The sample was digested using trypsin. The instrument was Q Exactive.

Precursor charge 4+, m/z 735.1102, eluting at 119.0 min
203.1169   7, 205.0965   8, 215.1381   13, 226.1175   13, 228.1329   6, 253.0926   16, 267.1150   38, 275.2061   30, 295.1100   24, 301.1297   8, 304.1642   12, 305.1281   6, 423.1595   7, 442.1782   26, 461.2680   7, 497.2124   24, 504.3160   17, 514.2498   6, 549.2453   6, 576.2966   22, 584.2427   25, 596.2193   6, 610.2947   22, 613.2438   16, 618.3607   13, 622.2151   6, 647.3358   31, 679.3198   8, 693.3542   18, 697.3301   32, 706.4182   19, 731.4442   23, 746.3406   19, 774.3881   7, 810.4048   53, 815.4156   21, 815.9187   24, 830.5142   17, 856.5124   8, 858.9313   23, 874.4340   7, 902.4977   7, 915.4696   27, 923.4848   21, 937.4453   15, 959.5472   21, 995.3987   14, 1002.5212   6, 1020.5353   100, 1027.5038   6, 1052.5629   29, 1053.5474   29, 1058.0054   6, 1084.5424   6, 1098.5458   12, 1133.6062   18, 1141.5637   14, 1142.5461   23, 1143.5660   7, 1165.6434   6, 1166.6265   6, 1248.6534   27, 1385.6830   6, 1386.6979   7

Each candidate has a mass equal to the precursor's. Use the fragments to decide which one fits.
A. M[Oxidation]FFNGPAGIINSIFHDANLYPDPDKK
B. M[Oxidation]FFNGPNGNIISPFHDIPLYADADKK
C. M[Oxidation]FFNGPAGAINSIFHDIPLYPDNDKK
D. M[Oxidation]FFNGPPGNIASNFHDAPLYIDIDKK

Option B: M[Oxidation]FFNGPNGNIISPFHDIPLYADADKK. The matched b and y ions number 6 for A, 18 for B, 5 for C and 6 for D.

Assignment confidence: 99%
Matched peaks:
- 228.13: internal-NI
- 253.09: internal-HD
- 267.12: a2
- 275.21: y2
- 295.11: b2
- 442.18: b3
- 461.27: y4
- 497.21: internal-PFHD
- 549.25: b5-CH4SO
- 576.30: y5
- 596.22: b5-NH3
- 610.29: internal-PFHDI
- 613.24: b5
- 647.34: y6
- 693.35: y12²⁺
- 810.40: y7
- 815.42: y14²⁺
- 815.92: y14²⁺ 13C
- 858.93: y15²⁺
- 915.47: y16²⁺
- 923.48: y8
- 995.40: b9
- 1002.52: y9-H2O
- 1020.54: y9
- 1133.61: y10
- 1248.65: y11
- 1385.68: y12
- 1386.70: y25-H2O²⁺